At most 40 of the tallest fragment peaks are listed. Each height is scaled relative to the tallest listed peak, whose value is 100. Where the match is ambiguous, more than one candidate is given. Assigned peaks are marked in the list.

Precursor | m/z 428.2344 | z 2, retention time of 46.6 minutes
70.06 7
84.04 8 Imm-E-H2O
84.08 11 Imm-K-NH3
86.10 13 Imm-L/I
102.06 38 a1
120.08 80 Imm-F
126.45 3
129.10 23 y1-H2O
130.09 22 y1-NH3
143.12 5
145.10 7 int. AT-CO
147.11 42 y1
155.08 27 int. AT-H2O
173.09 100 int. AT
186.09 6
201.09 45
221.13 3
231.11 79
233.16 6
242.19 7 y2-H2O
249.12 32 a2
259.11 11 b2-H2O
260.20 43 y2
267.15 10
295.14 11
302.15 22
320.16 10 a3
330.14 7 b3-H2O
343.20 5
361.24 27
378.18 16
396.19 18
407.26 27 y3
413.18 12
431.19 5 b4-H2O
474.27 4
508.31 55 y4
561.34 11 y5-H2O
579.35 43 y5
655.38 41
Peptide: EFATFLK
Estimated confidence: favoured, 75%
Not ruled out: AEFFTLK (outside chance, 15%)

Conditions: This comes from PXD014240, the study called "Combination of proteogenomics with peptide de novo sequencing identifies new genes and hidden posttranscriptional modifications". The sample was obtained from Sordaria macrospora. The digesting enzyme was trypsin.